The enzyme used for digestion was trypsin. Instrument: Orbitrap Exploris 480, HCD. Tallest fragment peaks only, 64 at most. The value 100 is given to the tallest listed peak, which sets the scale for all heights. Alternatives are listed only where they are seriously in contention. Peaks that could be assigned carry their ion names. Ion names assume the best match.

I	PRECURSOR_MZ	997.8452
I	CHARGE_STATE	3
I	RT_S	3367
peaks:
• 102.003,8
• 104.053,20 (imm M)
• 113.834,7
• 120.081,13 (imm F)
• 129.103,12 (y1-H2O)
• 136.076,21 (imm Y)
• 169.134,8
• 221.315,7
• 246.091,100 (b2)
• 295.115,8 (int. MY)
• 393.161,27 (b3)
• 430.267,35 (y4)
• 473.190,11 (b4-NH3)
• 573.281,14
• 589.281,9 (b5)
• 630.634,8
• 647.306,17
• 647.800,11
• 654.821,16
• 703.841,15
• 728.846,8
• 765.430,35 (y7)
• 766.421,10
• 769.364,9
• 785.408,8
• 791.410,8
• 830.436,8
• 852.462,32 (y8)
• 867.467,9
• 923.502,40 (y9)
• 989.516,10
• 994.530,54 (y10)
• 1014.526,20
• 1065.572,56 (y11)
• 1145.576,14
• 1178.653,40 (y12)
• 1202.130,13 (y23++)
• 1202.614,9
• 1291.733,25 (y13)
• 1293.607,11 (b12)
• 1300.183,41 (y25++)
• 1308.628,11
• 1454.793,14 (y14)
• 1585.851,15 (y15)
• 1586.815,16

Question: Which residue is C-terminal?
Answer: Residue: lysine (K).

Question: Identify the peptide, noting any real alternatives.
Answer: MNFPVGGYNEALIMYILAAASPTHPVSK (0.99)

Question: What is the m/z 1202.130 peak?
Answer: That peak, m/z 1202.130, is y23++: the last 23 residues (GGYNEALIMYILAAASPTHPVSK), charge 2+.

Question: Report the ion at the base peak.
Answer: The ion at m/z 246.091 is b2, corresponding to the first 2 residues (MN), charge 1+.

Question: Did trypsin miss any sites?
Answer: Zero.

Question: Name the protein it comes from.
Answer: Glycoamylase-like domain-containing protein (Celly_1280, F0RGS9, Cellulophaga lytica), residues 206 to 233.